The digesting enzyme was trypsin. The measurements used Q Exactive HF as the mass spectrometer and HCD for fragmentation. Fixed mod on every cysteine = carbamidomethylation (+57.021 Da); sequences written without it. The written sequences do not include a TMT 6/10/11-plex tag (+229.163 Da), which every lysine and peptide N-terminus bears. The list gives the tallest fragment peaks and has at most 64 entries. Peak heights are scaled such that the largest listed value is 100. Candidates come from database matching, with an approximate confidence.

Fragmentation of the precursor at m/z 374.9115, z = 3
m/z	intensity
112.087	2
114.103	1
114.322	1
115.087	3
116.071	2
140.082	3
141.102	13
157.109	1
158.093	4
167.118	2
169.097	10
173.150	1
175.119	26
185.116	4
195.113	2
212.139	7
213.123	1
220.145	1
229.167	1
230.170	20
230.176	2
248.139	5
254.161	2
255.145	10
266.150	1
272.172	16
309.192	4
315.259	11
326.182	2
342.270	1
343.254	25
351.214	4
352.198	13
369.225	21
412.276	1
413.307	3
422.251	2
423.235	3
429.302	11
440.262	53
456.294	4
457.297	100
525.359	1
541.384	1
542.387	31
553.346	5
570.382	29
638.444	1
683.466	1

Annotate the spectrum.
175.119: y1
272.172: y2
369.225: y3
185.116: y3^2
440.262: y4
553.346: y5
343.254: b1
457.297: b2
570.382: b3
683.466: b4
157.109: y1-H2O
158.093: y1-NH3
254.161: y2-H2O
255.145: y2-NH3
351.214: y3-H2O
352.198: y3-NH3
422.251: y4-H2O
423.235: y4-NH3
315.259: a1
429.302: a2
542.387: a3
141.102: int(AP-CO)
167.118: int(PP-CO)
169.097: int(AP)
195.113: int(PP)
266.150: int(APP)
112.087: imm. R-NH3
230.170: tag ion

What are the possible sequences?
INLIAPPR, high

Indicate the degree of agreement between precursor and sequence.
The mass error is +0.3 ppm, as the calculated m/z is 374.9114.

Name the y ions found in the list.
y1, y2, y3, y4 and y5.